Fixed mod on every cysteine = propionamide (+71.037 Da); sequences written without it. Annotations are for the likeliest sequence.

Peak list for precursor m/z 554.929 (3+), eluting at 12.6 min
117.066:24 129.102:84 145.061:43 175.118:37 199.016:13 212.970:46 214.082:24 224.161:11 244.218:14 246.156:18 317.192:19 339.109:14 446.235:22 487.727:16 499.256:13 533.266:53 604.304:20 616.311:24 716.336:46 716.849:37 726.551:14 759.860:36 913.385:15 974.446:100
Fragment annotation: y1 +R 175.118, y2 +A 246.156, y3 +A 317.192, y4 +E 446.235, y5 +S 533.266, y6 +A 604.304, y10 974.446, y10^2+ 487.727, y16^2+ 716.336, y17^2+ +S 759.860, b2 +GS 145.061, b3-H2O 214.082, a2 117.066
Match: GSSGGSGAKPSDAASEAAR - 99%
Molecular formula: C64H107N23O29
Calculated mass: 1661.7605 Da
Backbone bonds with an ion: 9 of 18
Protein match: Eukaryotic translation initiation factor 4 gamma 1 (EIF4G1, F1MX04)
Residues: 1103-1121
Organism: Bos taurus
Neutral mass: 1661.765 Da
Residues whose order the peaks leave open: G1-S2, G4-K9, P10-A13

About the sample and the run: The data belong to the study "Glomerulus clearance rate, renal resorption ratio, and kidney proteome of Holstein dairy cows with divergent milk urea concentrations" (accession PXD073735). The sample is from Bos taurus. Sample conditions: strain: German Holstein; material: kidney cortex and medulla; medium: total mixed ration, 15% crude protein. Enzyme: trypsin. Spectrometer: Q Exactive HF.